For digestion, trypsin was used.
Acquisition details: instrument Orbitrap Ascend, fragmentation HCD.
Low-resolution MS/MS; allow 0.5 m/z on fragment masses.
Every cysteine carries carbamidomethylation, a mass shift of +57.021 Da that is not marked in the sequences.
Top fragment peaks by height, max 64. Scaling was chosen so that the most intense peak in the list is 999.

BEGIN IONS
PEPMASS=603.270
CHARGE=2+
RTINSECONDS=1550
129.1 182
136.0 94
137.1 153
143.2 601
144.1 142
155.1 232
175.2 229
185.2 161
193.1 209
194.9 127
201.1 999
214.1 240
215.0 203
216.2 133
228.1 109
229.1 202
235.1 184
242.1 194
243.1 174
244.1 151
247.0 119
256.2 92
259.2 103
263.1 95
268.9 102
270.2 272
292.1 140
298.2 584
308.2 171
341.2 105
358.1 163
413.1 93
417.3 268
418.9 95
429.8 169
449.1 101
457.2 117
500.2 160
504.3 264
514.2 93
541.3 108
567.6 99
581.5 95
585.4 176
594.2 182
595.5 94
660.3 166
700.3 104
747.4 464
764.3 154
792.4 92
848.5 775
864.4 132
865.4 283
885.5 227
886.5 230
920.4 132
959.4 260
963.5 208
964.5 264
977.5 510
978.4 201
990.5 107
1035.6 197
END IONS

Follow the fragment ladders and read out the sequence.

A neutral mass of 1204.525 Da follows from the precursor at m/z 603.270 with charge 2+.

Start at 19.018 (water plus a proton) and follow the y series from the C-terminus:
y 185.2: +166.2 = a gap of unknown composition
y 298.2: +113.0 = L/I
y 413.1: +114.9 = D
y 500.2: +87.1 = S
y 660.3: +160.1 = C(+57.02)
y 747.4: +87.1 = S
y 848.5: +101.1 = T
y 977.5: +129.0 = E
From the last y ion to the whole peptide (MH+): 228.0 = a gap that may be D + L/I, or E + V, or M + P, or N + N (this step gives no order)

b fragments, read from the N-terminus, starting with one proton (1.007):
b2 229.1: +228.1 = a gap that may be D + L/I, or E + V, or M + P, or N + N (this step gives no order)
b3 358.1: +129.0 = E

What the steps support is (228.1 Da)ETSCSDL(166.2 Da); they leave the rest open. L stands for leucine or isoleucine, which have the same mass.

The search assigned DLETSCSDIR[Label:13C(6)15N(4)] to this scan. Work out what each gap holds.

The gap of 228.1 is DL, calculated 228.111.
The gap of 166.2 is R[Label:13C(6)15N(4)], calculated 166.109.
Total: 1204.527 Da calculated, 1204.525 Da from the precursor.

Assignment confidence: 0.99
Peak annotations: y1 at 185.2 | a2 at 201.1 | b2 at 229.1 | y2 at 298.2 | b3 at 358.1 | y3 at 413.1 | y4 at 500.2 | precursor-H2O 2+ at 594.2 | y5 at 660.3 | y6 at 747.4 | y7 at 848.5 | y8 at 977.5 | y8 13C at 978.4